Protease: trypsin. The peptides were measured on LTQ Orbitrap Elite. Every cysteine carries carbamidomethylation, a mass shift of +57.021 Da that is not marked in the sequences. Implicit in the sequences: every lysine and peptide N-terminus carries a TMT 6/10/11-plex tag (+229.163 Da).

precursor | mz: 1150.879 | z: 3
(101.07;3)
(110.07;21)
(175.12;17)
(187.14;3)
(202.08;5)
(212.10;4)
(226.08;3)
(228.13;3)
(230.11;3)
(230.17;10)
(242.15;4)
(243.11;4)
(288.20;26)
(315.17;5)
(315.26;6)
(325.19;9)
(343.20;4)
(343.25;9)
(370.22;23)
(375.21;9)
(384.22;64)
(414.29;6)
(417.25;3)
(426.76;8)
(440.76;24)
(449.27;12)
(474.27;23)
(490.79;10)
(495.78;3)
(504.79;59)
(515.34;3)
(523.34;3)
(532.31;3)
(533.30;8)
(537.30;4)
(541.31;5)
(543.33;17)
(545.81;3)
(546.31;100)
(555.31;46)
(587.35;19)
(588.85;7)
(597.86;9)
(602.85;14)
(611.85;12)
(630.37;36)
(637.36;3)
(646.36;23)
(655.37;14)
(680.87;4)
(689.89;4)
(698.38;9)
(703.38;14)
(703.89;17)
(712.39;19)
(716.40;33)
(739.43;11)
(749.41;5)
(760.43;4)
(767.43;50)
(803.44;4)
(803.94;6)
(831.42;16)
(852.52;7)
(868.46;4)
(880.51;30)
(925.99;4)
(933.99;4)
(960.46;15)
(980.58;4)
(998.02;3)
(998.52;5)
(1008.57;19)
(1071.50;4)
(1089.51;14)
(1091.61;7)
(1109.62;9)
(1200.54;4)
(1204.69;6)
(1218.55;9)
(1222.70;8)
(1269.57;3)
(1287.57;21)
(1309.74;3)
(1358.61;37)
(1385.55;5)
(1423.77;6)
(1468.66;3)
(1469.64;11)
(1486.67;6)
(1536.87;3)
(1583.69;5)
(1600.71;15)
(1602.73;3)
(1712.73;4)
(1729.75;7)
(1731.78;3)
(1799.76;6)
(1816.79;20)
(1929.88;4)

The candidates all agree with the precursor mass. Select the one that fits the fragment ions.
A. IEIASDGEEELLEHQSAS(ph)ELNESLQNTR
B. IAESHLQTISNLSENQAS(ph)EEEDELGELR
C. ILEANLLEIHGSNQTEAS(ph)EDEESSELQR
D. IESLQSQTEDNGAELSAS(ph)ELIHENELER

B.

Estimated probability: 99%
Fragment matches:
175.12	y1
288.20	y2
417.25	y3
474.27	y4
587.35	y5
716.40	y6
831.42	y7
960.46	y8
1089.51	y9
1218.55	y10
1385.55	y11
343.25	b1
414.29	b2
543.33	b3
630.37	b4
767.43	b5
384.22	b5^2+
880.51	b6
440.76	b6^2+
1008.57	b7
504.79	b7^2+
1109.62	b8
555.31	b8^2+
1222.70	b9
611.85	b9^2+
1309.74	b10
655.37	b10^2+
1423.77	b11
712.39	b11^2+
1536.87	b12
933.99	b15^2+
998.02	b16^2+
698.38	y6-18
1071.50	y9-18
1200.54	y10-18
1287.57	y11-98
1358.61	y12-98
1486.67	y13-98
1600.71	y14-98
1729.75	y15-98
1816.79	y16-98
1929.88	y17-98
749.41	b5-18
375.21	b5-18^2+
495.78	b7-18^2+
1091.61	b8-18
546.31	b8-18^2+
1204.69	b9-18
602.85	b9-18^2+
646.36	b10-18^2+
703.38	b11-18^2+
760.43	b12-17^2+
803.44	b13-18^2+
803.94	b13-17^2+
868.46	b14-17^2+
315.26	a1
515.34	a3
739.43	a5
852.52	a6
980.58	a7
202.08	internal-SN
212.10	internal-QT-18
228.13	internal-NL
230.11	internal-QT
242.15	internal-LQ
243.11	internal-NQ
315.17	internal-ISN
325.19	internal-LQT-18
343.20	internal-LQT
101.07	imm Q
110.07	imm H
230.17	tag ion
703.89	b11-18^2+ isotope
998.52	b16^2+ isotope